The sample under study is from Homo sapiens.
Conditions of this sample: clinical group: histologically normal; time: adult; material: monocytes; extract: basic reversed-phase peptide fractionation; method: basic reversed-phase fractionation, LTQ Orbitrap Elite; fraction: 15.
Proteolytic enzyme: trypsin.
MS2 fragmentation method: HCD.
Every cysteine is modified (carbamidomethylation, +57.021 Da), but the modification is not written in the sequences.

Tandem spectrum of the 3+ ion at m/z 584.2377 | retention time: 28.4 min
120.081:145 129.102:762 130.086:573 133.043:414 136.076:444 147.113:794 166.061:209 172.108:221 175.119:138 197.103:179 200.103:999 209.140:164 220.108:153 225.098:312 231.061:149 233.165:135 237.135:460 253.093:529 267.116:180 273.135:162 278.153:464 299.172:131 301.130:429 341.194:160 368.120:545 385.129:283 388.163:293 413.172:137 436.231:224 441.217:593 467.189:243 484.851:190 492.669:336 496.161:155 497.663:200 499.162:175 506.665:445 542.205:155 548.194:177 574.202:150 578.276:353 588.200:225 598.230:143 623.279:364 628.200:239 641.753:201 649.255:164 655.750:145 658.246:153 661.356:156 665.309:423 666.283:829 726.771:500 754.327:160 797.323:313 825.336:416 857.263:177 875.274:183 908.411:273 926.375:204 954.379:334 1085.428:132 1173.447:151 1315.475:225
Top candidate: (+43.01)-GVVHDDMECSHYMK
How sure: 99%
Modified residues: carbamylation on the N-terminus; Formula: C71H107N21O25S3; Calculated mass: 1749.6909 Da; Share of listed intensity explained: 74%; Backbone bonds with an ion: 11 of 13; From protein: Methionine aminopeptidase 2 (METAP2, P50579); Residues: 372-385; Protein's organism: Homo sapiens; Residues whose order the peaks leave open: G1-V2
Explained peaks:
129.102,y1-H2O
130.086,y1-NH3
133.043,immonium C(cam)
136.076,immonium Y
147.113,y1
172.108,a2
197.103,internal-SH-CO
200.103,b2
209.140,internal-VH-CO
225.098,internal-SH
231.061,internal-DD
237.135,internal-VH
253.093,internal-HD
273.135,internal-HY-CO
278.153,y2
299.172,b3
301.130,internal-HY
368.120,internal-HDD
385.129,internal-CSH
388.163,internal-SHY
413.172,y6^2+
436.231,b4
441.217,y3
467.189,internal-VHDD
484.851,y11^3+
499.162,internal-HDDM
548.194,internal-CSHY
578.276,y4
655.750,b11^2+
658.246,y10^2+
665.309,y5
666.283,b6
726.771,y11^2+
797.323,b7
825.336,y6
926.375,b8
954.379,y7
1085.428,y8
1315.475,y10